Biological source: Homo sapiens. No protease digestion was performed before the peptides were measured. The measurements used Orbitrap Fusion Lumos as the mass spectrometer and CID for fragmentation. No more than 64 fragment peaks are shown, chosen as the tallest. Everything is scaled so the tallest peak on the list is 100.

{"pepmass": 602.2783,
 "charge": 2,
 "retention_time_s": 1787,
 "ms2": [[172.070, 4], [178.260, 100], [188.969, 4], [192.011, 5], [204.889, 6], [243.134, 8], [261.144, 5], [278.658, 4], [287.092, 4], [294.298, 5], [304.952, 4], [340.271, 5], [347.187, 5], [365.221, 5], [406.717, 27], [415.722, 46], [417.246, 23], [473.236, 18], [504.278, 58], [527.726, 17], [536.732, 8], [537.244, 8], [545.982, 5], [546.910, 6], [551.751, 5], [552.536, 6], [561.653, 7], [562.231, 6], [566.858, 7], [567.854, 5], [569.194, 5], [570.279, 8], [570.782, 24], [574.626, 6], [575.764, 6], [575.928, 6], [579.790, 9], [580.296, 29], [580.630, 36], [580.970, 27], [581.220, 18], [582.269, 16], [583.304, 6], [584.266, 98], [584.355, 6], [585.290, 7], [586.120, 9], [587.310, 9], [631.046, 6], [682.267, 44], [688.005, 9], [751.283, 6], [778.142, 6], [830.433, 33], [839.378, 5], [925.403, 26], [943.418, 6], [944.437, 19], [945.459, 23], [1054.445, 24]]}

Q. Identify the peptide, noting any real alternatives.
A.
* EEDPQTSREI: firm

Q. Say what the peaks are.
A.
243.134: y(2)-H2O
261.144: y(2)
406.717: y(7)-H2O 2+
415.722: y(7) 2+
417.246: y(3)
473.236: y(8) 2+
504.278: y(4)
527.726: b(9)-H2O 2+
536.732: b(9) 2+
581.220: b(5)-H2O
587.310: y(5)-H2O
682.267: b(6)-H2O
830.433: y(7)
925.403: b(8)-H2O
943.418: b(8)
945.459: y(8)
1054.445: b(9)-H2O

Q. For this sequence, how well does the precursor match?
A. The deviation from the calculated m/z of 602.2780 is +0.4 ppm.

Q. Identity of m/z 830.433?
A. The signal at m/z 830.433 is annotated y(7): the last 7 residues (PQTSREI), charge 1+.